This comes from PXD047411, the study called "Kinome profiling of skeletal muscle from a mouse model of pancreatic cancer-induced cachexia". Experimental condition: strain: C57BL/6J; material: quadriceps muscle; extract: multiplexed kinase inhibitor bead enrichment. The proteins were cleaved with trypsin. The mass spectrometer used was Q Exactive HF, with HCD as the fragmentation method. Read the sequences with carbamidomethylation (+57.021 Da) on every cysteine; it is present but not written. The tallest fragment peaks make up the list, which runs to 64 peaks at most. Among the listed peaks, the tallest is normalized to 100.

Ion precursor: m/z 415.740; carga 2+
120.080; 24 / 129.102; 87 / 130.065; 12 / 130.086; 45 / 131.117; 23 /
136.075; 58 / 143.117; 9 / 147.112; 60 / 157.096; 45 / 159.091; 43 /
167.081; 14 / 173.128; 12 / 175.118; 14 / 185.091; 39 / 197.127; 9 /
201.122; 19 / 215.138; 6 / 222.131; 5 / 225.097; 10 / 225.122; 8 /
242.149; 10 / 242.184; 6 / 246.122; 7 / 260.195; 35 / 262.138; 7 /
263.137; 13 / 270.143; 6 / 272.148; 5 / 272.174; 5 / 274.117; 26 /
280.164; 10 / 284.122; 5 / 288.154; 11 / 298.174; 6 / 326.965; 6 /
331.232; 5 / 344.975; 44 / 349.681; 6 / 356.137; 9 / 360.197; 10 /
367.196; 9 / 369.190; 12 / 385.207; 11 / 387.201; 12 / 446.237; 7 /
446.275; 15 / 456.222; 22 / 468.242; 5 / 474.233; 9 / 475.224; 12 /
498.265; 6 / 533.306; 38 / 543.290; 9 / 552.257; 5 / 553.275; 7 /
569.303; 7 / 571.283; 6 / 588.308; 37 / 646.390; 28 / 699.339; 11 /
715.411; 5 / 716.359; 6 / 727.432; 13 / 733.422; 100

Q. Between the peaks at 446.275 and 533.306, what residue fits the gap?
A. The two peaks differ by 87.031; this matches serine (S), residue mass 87.032.

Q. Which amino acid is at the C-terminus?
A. K, that is, lysine.

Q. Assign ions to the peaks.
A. y1 +K at 147.112, y2 +L at 260.195, y3 +W at 446.275, y4 +S at 533.306, y5 +I at 646.390, y6 +S at 733.422, b2 +PS at 185.091, b3 +I at 298.174, b4 +S at 385.207, b5 +W at 571.283, y1-H2O at 129.102, y1-NH3 at 130.086, y2-H2O at 242.184, y6-H2O at 715.411, b2-H2O at 167.081, b3-H2O at 280.164, b4-H2O at 367.196, b5-H2O at 553.275, a2 at 157.096, a5 at 543.290, int SI-CO at 173.128, int SI at 201.122, int SW-CO at 246.122, int SIS-H2O at 270.143, int SW at 274.117, int SIS at 288.154, int ISW-H2O at 369.190, int ISW at 387.201, int SISW at 474.233, immonium W at 159.091

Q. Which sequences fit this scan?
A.
1. PSISWLK - secure

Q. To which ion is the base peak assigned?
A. mz=733.422; ion=y6; description=the last 6 residues (SISWLK), charge 1+

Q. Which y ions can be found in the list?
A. y1, y2, y3, y4, y5 and y6.

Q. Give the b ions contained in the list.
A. b2, b3, b4 and b5.

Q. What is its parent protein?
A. Fibroblast growth factor receptor 3 (Fgfr3, Q61851), residues 178 to 184; number of other genes with the same peptide: 2.